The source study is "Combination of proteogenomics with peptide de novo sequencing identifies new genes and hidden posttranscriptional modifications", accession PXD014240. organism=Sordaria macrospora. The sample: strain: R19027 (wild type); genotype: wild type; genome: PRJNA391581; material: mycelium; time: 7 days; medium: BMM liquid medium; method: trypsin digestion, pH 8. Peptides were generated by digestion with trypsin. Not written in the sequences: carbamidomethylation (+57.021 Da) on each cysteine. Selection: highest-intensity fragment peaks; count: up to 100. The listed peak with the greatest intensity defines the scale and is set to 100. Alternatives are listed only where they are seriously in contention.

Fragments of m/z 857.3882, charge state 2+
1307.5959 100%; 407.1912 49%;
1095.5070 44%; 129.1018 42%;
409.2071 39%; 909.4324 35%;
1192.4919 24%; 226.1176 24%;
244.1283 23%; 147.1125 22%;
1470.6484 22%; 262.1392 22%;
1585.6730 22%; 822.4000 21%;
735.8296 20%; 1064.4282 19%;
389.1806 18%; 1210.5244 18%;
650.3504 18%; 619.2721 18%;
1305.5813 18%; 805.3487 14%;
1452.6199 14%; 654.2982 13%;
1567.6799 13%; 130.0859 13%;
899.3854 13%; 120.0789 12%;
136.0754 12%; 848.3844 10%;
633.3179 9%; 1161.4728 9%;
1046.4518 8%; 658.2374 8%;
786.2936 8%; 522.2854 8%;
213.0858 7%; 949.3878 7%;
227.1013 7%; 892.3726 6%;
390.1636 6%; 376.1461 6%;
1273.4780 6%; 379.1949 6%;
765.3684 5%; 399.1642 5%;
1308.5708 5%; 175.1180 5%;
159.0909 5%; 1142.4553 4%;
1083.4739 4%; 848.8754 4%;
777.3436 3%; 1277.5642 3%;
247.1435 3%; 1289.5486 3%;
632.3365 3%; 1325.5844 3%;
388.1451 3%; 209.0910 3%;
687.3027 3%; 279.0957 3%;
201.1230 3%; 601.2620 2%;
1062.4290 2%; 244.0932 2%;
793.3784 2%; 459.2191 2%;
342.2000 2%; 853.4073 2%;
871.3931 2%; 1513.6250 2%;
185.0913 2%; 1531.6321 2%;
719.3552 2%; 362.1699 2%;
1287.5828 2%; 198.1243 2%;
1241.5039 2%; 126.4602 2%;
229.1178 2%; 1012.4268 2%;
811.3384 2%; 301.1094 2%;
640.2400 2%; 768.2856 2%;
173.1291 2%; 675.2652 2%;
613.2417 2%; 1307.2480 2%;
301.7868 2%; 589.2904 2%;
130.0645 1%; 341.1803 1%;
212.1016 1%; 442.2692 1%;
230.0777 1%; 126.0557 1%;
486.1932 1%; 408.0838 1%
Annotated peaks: immonium F = 120.0789, y1-H2O+ = 129.1018, y1-NH3+ = 130.0859, immonium Y = 136.0754, y1+ = 147.1125, immonium W = 159.0909, int. PD-CO = 185.0913, int. PD = 213.0858, b2-H2O+ = 226.1176, b2-NH3+ = 227.1013, int. DQ = 244.0932, b2+ = 244.1283, y2+ = 262.1392, int. DY = 279.0957, int. DYP = 376.1461, a3+ = 379.1949, int. SGDQ = 388.1451, b3-H2O+ = 389.1806, b3-NH3+ = 390.1636, int. PDW = 399.1642, b3+ = 407.1912, y3+ = 409.2071, int. PDWS = 486.1932, y4+ = 522.2854, b5-H2O+ = 601.2620, b5+ = 619.2721, y5-H2O+ = 632.3365, y5-NH3+ = 633.3179, y5+ = 650.3504, y11++ = 654.2982, y12++ = 735.8296, y6+ = 765.3684, b6+ = 805.3487, y7+ = 822.4000, parent-H2O++ = 848.3844, parent-NH3++ = 848.8754, b7+ = 892.3726, y8+ = 909.4324, b8+ = 949.3878, b9+ = 1064.4282, y9+ = 1095.5070, b10+ = 1192.4919, y10+ = 1210.5244, b11+ = 1305.5813, y11+ = 1307.5959, b12+ = 1452.6199, y12+ = 1470.6484, b13+ = 1567.6799, y13+ = 1585.6730
Suggested sequence: KDYPDWSGDQIFDK
Estimated probability: 99%
Runners-up: none in contention
Modifications: none | Chemical formula: C78H108N18O26 | Monoisotopic mass: 1712.7682 Da | Precursor mass error: -3.7 ppm | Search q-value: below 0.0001 | Protein match: Heme peroxidase (SMACR_08010, A0A8S8ZUB8) | Position in protein: 317-330 | Species: Sordaria macrospora | Stretches of unproven order: none